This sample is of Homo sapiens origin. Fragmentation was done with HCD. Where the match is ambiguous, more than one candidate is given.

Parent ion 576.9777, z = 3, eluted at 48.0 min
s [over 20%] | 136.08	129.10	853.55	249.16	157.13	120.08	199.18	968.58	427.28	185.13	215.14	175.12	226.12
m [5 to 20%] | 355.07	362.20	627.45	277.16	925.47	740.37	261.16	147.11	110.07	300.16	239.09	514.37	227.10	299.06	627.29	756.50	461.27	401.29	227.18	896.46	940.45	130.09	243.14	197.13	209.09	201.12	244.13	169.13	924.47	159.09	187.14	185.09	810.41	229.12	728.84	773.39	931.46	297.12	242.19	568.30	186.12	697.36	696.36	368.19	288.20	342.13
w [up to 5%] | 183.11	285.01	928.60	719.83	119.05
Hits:
- (carb)-LC(cam)EMALDPELLLLR - 0.90
Precursor mass error: +9.4 ppm
From protein: Cell cycle and apoptosis regulator protein 2 (CCAR2, Q8N163)
Protein's organism: Homo sapiens
Measured neutral mass: 1727.911 Da
Residues whose order the peaks leave open: L1-L6
Peak labels:
129.10 → a1
853.55 → y7
968.58 → y8
427.28 → y7++
175.12 → y1
627.45 → y5
300.16 → internal ALD
514.37 → y4
756.50 → y6
401.29 → y3
288.20 → y2
342.13 → internal DPE